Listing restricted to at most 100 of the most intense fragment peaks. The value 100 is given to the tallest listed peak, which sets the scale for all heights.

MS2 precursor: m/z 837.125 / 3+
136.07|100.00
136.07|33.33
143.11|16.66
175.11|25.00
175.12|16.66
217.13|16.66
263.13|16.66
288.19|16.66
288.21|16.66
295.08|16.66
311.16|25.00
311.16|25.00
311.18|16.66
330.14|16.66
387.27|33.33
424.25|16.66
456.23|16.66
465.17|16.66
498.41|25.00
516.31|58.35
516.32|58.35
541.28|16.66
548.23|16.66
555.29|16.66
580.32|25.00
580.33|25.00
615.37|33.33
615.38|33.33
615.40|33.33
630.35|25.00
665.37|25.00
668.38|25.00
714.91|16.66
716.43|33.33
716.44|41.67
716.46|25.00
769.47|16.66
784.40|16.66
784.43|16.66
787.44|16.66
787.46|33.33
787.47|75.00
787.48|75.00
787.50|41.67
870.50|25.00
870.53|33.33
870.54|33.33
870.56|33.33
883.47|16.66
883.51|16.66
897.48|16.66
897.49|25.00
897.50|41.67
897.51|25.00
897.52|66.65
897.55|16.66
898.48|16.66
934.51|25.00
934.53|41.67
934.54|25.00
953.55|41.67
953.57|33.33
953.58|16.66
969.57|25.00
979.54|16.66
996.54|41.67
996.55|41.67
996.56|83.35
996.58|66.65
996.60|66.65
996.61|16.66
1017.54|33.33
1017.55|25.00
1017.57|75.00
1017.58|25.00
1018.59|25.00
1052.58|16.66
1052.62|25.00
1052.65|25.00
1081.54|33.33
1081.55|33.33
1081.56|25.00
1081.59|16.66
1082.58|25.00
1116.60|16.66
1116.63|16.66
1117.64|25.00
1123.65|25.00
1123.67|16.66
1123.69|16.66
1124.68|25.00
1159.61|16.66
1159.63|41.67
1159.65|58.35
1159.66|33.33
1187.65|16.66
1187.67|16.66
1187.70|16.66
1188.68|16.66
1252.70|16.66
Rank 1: IPVNPFTAGVYVAVM(ox)M(ox)ATVEVLR
Estimated probability: 0.99
PTMs: oxidation on M15 and oxidation on M16 | Molecular formula: C114H185N27O32S2 | Intensity explained: 19% | Backbone bonds with an ion: 14 of 22 | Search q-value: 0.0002 | Protein: Acetohydroxy-acid reductoisomerase (CHLRE_10g434750v5, A8IAT4) | Protein's organism: Chlamydomonas reinhardtii | Order taken from the database: I1-N4, P5-F6, T7-G9, V12-V14
Assignments:
175.12,y1
288.21,y2
387.27,y3
424.25,b4
516.31,y4
541.28,y9++
615.38,y5
668.38,b6
716.43,y6
787.47,y7
870.50,y8-CH4SO
897.48,b9
934.51,y8
979.54,b10-NH3
996.55,b10
1017.54,y9-CH4SO
1081.54,y9
1116.60,y10-CH4SO
1159.61,b11
1187.65,y11-CH4SO

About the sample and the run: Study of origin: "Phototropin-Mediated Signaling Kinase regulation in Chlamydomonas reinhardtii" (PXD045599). The sample analysed here came from Chlamydomonas reinhardtii. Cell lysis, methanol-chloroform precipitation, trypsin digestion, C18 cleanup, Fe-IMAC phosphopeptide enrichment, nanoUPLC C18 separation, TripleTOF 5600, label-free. Digested with trypsin. Acquisition was done on TripleTOF 5600.